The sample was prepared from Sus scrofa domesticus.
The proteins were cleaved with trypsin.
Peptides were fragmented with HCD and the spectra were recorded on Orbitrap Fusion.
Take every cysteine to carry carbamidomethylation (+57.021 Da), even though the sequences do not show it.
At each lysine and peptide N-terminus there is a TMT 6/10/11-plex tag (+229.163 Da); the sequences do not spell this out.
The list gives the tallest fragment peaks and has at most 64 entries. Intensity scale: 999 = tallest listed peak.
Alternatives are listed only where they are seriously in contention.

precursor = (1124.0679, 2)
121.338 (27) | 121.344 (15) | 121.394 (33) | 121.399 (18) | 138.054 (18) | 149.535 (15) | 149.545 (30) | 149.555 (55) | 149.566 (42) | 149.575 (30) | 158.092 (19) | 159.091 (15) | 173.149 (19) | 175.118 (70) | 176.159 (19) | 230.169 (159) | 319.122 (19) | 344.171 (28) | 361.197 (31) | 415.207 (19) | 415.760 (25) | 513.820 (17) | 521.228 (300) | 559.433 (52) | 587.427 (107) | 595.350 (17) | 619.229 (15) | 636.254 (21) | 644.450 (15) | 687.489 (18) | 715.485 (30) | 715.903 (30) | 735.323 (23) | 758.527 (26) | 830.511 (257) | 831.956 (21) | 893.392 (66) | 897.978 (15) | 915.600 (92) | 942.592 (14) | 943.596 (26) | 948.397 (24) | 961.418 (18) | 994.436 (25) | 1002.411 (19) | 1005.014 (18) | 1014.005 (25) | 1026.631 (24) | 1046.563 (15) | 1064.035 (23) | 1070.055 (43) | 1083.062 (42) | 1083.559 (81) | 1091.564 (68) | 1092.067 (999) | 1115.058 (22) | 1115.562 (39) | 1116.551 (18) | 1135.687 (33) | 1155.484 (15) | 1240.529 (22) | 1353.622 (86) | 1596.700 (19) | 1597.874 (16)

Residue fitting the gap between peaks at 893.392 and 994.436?
Peak-to-peak difference 101.044; matches threonine (T), residue mass 101.048.

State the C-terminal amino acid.
R, that is, arginine.

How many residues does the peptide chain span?
15 residues.

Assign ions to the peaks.
y1-NH3 158.092 | imm(W) 159.091 | y1 175.118 | intact tag 230.169 | y2-NH3 344.171 | y2 361.197 | y3 521.228 | a1 559.433 | b1 587.427 | y4-NH3 619.229 | y4 636.254 | b2 644.450 | a3 687.489 | b3 715.485 | y5 735.323 | b4 830.511 | y7 893.392 | a5 915.600 | b5 943.596 | y8 994.436 | b6-CH4SO 1026.631 | p-CH4SO 2+ 1092.067 | p-H2O 2+ 1115.058 | p-NH3 2+ 1115.562 | y11-CH4SO 1353.622 | y14-CH4SO 1596.700

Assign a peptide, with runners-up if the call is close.
1) KGADIM(+15.99)YTGTVDCWR (prob. 99%)

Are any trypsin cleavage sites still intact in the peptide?
1 missed, following K1.